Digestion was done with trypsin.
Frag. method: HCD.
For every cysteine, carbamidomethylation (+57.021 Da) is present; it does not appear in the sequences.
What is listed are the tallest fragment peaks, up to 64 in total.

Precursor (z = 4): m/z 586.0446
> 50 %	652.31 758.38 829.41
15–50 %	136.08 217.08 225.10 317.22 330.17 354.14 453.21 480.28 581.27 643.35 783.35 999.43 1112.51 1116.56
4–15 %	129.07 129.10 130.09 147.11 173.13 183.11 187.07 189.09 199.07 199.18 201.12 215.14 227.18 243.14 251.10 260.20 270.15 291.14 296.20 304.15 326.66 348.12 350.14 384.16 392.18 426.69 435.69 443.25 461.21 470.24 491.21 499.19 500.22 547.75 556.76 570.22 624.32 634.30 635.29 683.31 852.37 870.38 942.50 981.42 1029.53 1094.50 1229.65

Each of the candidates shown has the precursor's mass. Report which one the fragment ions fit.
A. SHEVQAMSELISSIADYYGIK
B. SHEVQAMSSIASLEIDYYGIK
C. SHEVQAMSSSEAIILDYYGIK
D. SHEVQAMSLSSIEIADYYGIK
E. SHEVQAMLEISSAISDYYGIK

Answer: A (SHEVQAMSELISSIADYYGIK). For the b and y ions, the match counts are 26 for A, 17 for B, 17 for C, 19 for D and 17 for E.

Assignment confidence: secure, 99%
Peaks accounted for: 829.41 is y7 | 652.31 is b6 | 758.38 is y6 | 643.35 is y5 | 217.08 is int. SE | 999.43 is b9 | 330.17 is int. SEL | 1116.56 is y10 | 581.27 is b5 | 354.14 is b3 | 480.28 is y4 | 317.22 is y3 | 453.21 is b4 | 225.10 is b2 | 1112.51 is b10 | 136.08 is imm Y | 783.35 is b7 | 491.21 is b9-H2O²⁺ | 981.42 is b9-H2O | 1029.53 is y9 | 942.50 is y8 | 147.11 is y1 | 173.13 is int. IS-CO | 499.19 is int. DYYG | 199.18 is int. LI-CO | 291.14 is b5²⁺ | 556.76 is b10²⁺ | 635.29 is b6-NH3 | 326.66 is b6²⁺ | 1229.65 is y11 | 852.37 is b8-H2O | 500.22 is b9²⁺ | 392.18 is b7²⁺ | 384.16 is int. YYG | 189.09 is int. SE-CO | 199.07 is int. SE-H2O | 634.30 is b6-H2O | 201.12 is int. IS | 260.20 is y2 | 130.09 is y1-NH3 | 870.38 is b8 | 547.75 is b10-H2O²⁺ | 443.25 is int. SELI | 187.07 is int. AD | 243.14 is int. EL | 227.18 is int. LI | 129.10 is y1-H2O | 350.14 is int. ADY | 1094.50 is b10-H2O | 461.21 is int. MSEL | 624.32 is a6 | 435.69 is b8²⁺ | 215.14 is int. EL-CO | 183.11 is int. IS-H2O | 348.12 is int. MSE | 426.69 is b8-H2O²⁺